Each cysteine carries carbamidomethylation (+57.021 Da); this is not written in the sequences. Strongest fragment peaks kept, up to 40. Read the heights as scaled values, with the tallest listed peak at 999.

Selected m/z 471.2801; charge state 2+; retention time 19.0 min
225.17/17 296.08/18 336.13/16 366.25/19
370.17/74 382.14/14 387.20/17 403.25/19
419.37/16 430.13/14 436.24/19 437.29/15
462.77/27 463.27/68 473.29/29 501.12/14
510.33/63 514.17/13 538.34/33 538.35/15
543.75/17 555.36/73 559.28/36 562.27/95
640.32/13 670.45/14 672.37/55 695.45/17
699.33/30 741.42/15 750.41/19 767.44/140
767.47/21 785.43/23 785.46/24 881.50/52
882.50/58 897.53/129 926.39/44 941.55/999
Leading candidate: RLLATPDR
Estimated probability: 0.99
Modifications: none; Chemical formula: C40H72N14O12; Calculated monoisotopic mass: 940.5454 Da; Bond coverage: 5 of 7; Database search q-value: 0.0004; Protein: 23S rRNA Gm2251 methyltransferase (CCNA_01297, A0A0H3C674); Protein positions: 61-68; Organism: Caulobacter vibrioides; Measured neutral mass: 940.546 Da
What each peak is: p 941.55, b7 767.44, y3-NH3 370.17, b5 555.36, y6 672.37, y5 559.28, b5-NH3 538.34, p-NH3++ 462.77, y7 785.46, b3-NH3 366.25, b7-NH3 750.41, y3 387.20, b4-NH3 437.29

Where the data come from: This one is from Caulobacter vibrioides NA1000. Sample conditions: strain: NA1000; material: whole cells. Proteolysis: trypsin. Instrument used: timsTOF Pro.